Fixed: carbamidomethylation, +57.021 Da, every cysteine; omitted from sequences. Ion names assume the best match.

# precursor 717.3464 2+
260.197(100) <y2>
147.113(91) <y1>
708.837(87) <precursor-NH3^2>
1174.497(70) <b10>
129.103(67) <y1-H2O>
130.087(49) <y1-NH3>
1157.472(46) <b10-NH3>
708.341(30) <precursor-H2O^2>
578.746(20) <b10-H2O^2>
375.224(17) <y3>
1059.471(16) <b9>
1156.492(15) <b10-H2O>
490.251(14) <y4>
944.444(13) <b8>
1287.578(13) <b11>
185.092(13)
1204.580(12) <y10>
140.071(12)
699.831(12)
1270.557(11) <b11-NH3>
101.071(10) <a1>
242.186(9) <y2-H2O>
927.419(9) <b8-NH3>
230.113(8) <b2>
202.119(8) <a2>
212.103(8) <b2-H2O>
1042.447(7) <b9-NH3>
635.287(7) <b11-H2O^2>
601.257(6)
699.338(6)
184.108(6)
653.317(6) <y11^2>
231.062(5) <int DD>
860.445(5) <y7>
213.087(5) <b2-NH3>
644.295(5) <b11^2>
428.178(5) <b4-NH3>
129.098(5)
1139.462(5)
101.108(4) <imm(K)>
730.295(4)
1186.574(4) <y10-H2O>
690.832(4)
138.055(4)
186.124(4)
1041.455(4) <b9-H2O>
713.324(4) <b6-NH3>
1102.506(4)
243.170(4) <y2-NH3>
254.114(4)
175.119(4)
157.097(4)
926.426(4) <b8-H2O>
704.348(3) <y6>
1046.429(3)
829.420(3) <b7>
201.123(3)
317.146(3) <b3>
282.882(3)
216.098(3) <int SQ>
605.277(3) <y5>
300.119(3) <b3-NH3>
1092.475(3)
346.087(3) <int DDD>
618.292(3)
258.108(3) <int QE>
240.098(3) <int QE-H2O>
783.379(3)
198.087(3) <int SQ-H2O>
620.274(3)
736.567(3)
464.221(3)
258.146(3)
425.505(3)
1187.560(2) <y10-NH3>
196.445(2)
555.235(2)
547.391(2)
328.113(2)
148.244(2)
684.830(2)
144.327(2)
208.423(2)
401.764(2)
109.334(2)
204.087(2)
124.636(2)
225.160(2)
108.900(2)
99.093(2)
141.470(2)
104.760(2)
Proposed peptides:
  QTSQERVDDDLK	confident, 99%
Modifications: none | Protein: Envoplakin a (evpla, A0A671YGU6) | Taxon: Sparus aurata | Order taken from the database: Q4-E5

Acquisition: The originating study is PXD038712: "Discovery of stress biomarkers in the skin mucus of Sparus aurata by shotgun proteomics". The sample was taken from Sparus aurata. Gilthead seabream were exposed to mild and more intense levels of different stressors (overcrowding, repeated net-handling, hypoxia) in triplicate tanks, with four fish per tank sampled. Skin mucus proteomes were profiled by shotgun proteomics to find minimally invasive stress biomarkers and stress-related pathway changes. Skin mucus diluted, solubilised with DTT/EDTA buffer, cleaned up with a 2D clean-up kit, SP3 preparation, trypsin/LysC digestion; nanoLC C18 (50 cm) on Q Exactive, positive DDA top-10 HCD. Experimental condition: material: skin mucus; treatment: hypoxia. The peptides come from proteins digested with trypsin. Measured on Q Exactive.